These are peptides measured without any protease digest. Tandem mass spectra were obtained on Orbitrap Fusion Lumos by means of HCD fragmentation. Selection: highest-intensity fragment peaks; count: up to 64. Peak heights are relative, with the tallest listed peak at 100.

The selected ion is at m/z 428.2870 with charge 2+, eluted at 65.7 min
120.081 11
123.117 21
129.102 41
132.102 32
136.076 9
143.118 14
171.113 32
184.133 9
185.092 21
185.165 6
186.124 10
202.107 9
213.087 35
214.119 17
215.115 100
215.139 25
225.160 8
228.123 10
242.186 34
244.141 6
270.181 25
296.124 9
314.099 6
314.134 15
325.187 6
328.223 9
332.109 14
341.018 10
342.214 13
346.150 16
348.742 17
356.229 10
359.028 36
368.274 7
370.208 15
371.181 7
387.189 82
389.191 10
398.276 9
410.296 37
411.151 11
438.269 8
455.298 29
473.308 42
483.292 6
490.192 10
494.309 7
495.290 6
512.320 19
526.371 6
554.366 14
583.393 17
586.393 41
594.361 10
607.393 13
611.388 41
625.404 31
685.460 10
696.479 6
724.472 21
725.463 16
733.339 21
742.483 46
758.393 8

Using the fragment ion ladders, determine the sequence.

Precursor m/z 428.2870 at 2+ works out to 854.559 Da neutral mass.

y ladder from the C-terminus, baseline water + proton = 19.018:
y1 132.102: +113.084 = L/I
y? 473.308: +341.206 = unidentified residues
y? 586.393: +113.085 = L/I
y? 685.460: +99.067 = V
y? 742.483: +57.023 = G
End of the y ladder to MH+: 113.08 = L/I

The b series is read from the N-terminus and starts from a proton (1.007):
b2 171.113: +170.106 = tentatively A + V, or G + L/I, order unknown
b3 270.181: +99.068 = V
b? 625.404: +355.223 = unidentified residues
b? 724.472: +99.068 = V
Difference between MH+ less water and the last b ion: 113.08 = L/I

b 625.404 plus y 473.308 differs from the neutral mass plus two protons by 242.14 = tentatively E + L/I, or K + N, order unknown

These singly charged ions give only part of the sequence: LGVL<gap 242.14>VL. I and L are not distinguished.

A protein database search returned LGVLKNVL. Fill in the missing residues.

242.14 = KN (calculated 242.138)
Calculated mass 854.559 Da; observed 854.559 Da.

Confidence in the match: very strong
Ion assignments: 132.10 y1; 143.12 a2; 171.11 b2; 242.19 a3; 270.18 b3; 342.21 int(KNV); 356.23 int(LKN); 398.28 int(GVLK); 455.30 y4-H2O; 473.31 y4; 586.39 y5; 607.39 b6-H2O; 625.40 b6; 685.46 y6; 696.48 a7; 724.47 b7; 725.46 y7-NH3; 742.48 y7